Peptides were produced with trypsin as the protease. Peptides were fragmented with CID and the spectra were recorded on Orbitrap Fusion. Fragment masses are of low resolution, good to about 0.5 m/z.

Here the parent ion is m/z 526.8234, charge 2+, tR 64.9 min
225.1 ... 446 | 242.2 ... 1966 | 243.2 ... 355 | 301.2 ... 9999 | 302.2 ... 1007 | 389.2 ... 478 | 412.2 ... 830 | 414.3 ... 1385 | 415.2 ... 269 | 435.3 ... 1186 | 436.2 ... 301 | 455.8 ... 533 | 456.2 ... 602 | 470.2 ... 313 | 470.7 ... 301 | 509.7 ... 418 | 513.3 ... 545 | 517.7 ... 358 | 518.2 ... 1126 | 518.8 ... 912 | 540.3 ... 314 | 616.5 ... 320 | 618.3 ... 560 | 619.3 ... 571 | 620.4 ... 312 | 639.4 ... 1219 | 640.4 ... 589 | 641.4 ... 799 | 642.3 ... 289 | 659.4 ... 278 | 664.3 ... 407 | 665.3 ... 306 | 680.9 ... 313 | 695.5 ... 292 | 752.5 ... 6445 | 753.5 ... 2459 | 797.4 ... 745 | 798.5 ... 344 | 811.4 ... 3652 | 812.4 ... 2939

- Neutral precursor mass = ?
  Computed: 1051.632 Da. Method: (m/z − 1.00728) × 2.

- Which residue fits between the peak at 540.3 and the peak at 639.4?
  The gap amounts to 99.1; the matching residue is valine (V) at residue mass 99.1.

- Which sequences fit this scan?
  {"AALGVQVIPGK": "high, 99%"}

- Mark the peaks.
  y3 (301.2), b5 (412.2), y4 (414.3), y4 M+1 (415.2), y9²⁺ (455.8), y5 (513.3), b6 (540.3), b7 (639.4), b7 M+1 (640.4), y6 (641.4), y6 M+1 (642.3), b8 (752.5), b8 M+1 (753.5), y8 (797.4), y8 M+1 (798.5)

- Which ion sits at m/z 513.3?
  Peak at m/z 513.3, assigned y5: the last 5 residues (VIPGK), charge 1+.

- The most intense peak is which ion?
  The peak at m/z 301.2 is the ion y3, which here means the last 3 residues (PGK), charge 1+.

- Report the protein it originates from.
  Uncharacterized protein (AB1Y20_021749, A0AB34JN38), residues 226 to 236.

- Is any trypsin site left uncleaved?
  No missed cleavages.